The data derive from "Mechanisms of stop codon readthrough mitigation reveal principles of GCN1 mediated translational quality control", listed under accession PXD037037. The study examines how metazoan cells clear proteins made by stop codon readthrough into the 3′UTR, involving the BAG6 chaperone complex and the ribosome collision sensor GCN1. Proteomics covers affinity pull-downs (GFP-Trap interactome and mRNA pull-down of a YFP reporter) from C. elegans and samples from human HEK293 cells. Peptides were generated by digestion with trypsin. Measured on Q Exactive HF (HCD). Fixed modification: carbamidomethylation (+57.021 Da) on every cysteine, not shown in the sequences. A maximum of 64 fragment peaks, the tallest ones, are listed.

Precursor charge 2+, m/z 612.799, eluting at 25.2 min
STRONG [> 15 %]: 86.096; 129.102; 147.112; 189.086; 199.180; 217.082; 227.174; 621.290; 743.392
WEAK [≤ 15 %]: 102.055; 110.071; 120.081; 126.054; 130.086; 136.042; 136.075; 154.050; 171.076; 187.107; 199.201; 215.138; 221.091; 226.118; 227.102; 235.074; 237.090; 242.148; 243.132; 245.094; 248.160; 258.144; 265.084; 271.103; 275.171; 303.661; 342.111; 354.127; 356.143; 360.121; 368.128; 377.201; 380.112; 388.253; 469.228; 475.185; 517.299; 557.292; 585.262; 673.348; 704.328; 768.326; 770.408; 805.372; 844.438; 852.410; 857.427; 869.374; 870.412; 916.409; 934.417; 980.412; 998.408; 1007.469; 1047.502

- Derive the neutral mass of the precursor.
  1223.583 Da [(m/z − 1.00728) × 2].

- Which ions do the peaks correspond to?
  {"imm(L/I)": 86.10, "imm(E)": 102.06, "y1-H2O": 129.10, "y1-NH3": 130.09, "y1": 147.11, "a2": 199.18, "IE-CO internal": 215.14, "b2": 227.17, "IE internal": 243.13, "M(ox)P internal": 245.09, "y2-H2O": 258.14, "y3": 377.20, "ETM(ox)P internal": 475.19, "y5-CH4SO": 557.29, "y5": 621.29, "y6-CH4SO": 704.33, "y6": 768.33, "y7-CH4SO": 805.37, "y7": 869.37, "y8-CH4SO": 934.42, "y8-H2O": 980.41, "y8": 998.41, "y9-CH4SO": 1047.50}

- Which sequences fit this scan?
    IIETM(ox)PM(ox)TEK (0.90)

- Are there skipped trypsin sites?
  None present.